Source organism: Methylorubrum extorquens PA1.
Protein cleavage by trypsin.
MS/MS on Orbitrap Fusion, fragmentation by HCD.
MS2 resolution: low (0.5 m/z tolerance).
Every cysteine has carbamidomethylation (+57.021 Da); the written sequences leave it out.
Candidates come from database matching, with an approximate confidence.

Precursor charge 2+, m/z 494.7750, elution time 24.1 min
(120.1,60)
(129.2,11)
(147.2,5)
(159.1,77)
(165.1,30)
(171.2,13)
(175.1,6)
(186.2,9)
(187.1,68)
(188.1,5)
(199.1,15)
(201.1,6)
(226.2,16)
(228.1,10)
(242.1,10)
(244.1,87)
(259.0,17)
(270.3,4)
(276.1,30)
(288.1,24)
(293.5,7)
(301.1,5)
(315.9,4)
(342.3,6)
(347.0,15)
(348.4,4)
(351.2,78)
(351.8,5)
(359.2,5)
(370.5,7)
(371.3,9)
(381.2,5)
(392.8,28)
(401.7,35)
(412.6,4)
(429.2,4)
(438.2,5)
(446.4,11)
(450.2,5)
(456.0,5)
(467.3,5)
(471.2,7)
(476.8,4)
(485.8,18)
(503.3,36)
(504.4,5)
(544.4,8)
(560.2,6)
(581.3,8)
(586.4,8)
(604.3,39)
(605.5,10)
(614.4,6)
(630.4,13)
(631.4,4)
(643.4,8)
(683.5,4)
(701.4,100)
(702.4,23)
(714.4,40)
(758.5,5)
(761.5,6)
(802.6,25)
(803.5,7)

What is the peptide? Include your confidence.
SVTPTGSIAR (near certain, 99%)

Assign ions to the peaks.
175.1  y1 +R
359.2  y3 +IA
446.4  y4 +S
503.3  y5 +G
604.3  y6 +T
701.4  y7 +P
351.2  y7²⁺
802.6  y8 +T
401.7  y8²⁺
187.1  b2 +SV
288.1  b3 +T
630.4  b7
228.1  y2-H2O
429.2  y4-NH3
586.4  y6-H2O
683.5  y7-H2O
392.8  y8-H2O²⁺
270.3  b3-H2O
159.1  a2
485.8  precursor-H2O²⁺
504.4  y5 M+1
605.5  y6 M+1
631.4  b7 M+1
702.4  y7 M+1
803.5  y8 M+1

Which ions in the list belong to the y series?
y1, y3, y4, y5, y6, y7 and y8.